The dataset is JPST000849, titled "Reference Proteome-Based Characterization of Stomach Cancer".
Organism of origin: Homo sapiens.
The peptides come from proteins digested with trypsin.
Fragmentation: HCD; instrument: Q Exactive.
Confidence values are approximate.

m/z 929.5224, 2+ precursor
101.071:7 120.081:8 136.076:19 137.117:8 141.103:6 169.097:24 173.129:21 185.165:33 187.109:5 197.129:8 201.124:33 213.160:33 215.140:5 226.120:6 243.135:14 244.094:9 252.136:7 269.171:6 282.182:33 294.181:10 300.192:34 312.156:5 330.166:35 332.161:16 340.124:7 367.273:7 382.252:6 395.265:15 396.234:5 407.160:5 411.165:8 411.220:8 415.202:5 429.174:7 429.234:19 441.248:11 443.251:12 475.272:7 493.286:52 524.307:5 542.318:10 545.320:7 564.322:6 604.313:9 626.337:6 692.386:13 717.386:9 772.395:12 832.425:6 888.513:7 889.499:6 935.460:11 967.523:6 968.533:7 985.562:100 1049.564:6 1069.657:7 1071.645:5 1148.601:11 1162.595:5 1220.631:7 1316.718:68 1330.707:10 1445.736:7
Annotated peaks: 269.171 y2, 382.252 y3, 545.320 y4, 692.386 y5, 888.513 y7, 985.562 y8, 493.286 y8++, 1316.718 y11, 1445.736 y12, 213.160 b2, 300.192 b3, 542.318 b5, 137.117 y1-H2O, 968.533 y8-NH3, 282.182 b3-H2O, 395.265 b4-H2O, 524.307 b5-H2O, 1049.564 b10-H2O, 185.165 a2, 141.103 int. PA-CO, 169.097 int. PA, 173.129 int. SL-CO, 187.109 int. VS, 197.129 int. PV, 201.124 int. SL, 215.140 int. LE-CO, 243.135 int. LE, 294.181 int. PPV, 312.156 int. SLE-H2O, 330.166 int. SLE, 332.161 int. PAY, 429.234 int. VSLE, 441.248 int. PPVF, 604.313 int. PPVFY, 120.081 immonium F, 136.076 immonium Y
Sequences that fit: {"IVSLEPAYPPVFYLNK[Label:13C(6)15N(2)]": "very likely, 90%"}
Molecular formula: C85[13C]6H136N16[15N]2O23
Calculated mass: 1857.0168 Da
Error: +7.2 ppm
Share of listed intensity explained: 77%
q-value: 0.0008
Source protein: Desmoglein-2 (DSG2, Q14126)
Organism: Homo sapiens